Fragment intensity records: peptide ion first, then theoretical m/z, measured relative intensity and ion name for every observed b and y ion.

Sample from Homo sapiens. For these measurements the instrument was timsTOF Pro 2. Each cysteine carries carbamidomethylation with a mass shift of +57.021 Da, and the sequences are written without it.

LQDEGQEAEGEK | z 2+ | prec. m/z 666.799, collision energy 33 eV
1. <357.18, 45> b3
2. <462.22, 58> y4
3. <533.26, 39> y5
4. <662.30, 31> y6
5. <790.36, 40> y7
6. <847.38, 48> y8
7. <976.42, 28> y9
8. <1091.45, 100> y10

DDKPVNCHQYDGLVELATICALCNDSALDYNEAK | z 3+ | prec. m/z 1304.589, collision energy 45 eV
1. <347.19, 80> y3
2. <461.24, 100> y4
3. <555.28, 62> b5
4. <624.30, 55> y5
5. <739.33, 83> y6
6. <821.37, 47> b14^2+
7. <829.35, 62> b7
8. <852.41, 7> y7
9. <885.89, 82> b15^2+
10. <923.45, 38> y8
11. <942.43, 77> b16^2+
12. <966.41, 31> b8
13. <977.95, 21> b17^2+
14. <979.44, 48> y17^2+
15. <1010.48, 38> y9
16. <1014.95, 73> y18^2+
17. <1071.50, 59> y19^2+
18. <1085.02, 92> b19^2+
19. <1125.51, 45> y10
20. <1165.03, 52> b20^2+
21. <1200.55, 78> b21^2+
22. <1239.55, 72> y11
23. <1257.09, 36> b22^2+
24. <1270.60, 53> y23^2+
25. <1328.12, 44> y24^2+
26. <1394.13, 34> b24^2+
27. <1399.58, 39> y12
28. <1409.65, 64> y25^2+
29. <1512.66, 40> y13
30. <1583.70, 77> y14
31. <1587.22, 13> b28^2+
32. <1644.73, 22> b29^2+

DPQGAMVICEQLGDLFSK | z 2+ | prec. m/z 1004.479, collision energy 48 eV
1. <341.15, 45> b3
2. <381.21, 53> y3
3. <398.17, 41> b4
4. <469.20, 100> b5
5. <494.30, 38> y4
6. <600.24, 37> b6
7. <666.35, 38> y6
8. <699.31, 58> b7
9. <779.43, 43> y7
10. <812.40, 58> b8
11. <1036.53, 50> y9
12. <1196.56, 56> y10
13. <1309.65, 47> y11

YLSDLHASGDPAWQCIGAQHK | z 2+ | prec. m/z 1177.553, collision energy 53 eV
1. <483.27, 58> y4
2. <729.36, 99> b6
3. <800.39, 47> b7
4. <813.40, 41> y7
5. <887.43, 100> b8
6. <1059.47, 69> b10
7. <1295.63, 59> y11
8. <1467.68, 60> y13
9. <1541.70, 64> b14

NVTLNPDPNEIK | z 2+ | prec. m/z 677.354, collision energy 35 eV
1. <214.12, 48> b2
2. <315.17, 45> b3
3. <389.24, 49> y3
4. <428.25, 68> b4
5. <503.28, 39> y4
6. <542.29, 62> b5
7. <600.34, 49> y5
8. <715.36, 54> y6
9. <812.41, 100> y7
10. <926.46, 39> y8
11. <1039.54, 25> y9
12. <1140.59, 20> y10

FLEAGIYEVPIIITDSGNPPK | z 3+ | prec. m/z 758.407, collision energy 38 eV
1. <244.17, 34> y2
2. <341.22, 67> y3
3. <512.28, 48> y5
4. <518.26, 41> b5
5. <599.31, 37> y6
6. <626.35, 54> y12^2+
7. <631.34, 73> b6
8. <675.89, 61> y13^2+
9. <714.34, 44> y7
10. <740.41, 28> y14^2+
11. <794.41, 53> b7
12. <815.39, 72> y8
13. <923.45, 21> b8
14. <928.47, 46> y9
15. <1022.52, 100> b9
16. <1041.56, 29> y10
17. <1119.57, 30> b10
18. <1154.64, 43> y11
19. <1232.66, 14> b11
20. <1251.69, 31> y12
21. <1458.82, 19> b13

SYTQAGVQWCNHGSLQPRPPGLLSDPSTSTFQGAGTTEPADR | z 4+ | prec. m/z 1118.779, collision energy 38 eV
1. <251.10, 49> b2
2. <458.24, 47> y4
3. <688.33, 17> y6
4. <769.86, 33> y15^2+
5. <789.37, 37> y7
6. <835.39, 4> b8
7. <846.40, 100> y8
8. <917.43, 28> y9
9. <962.93, 64> y19^2+
10. <974.45, 18> y10
11. <1021.47, 37> b9
12. <1102.51, 29> y11

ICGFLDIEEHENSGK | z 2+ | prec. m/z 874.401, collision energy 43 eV
1. <478.21, 98> b4
2. <534.25, 100> y5
3. <591.30, 69> b5
4. <671.31, 85> y6
5. <800.35, 73> y7
6. <948.45, 51> b8
7. <1270.59, 69> y11
8. <1474.68, 51> y13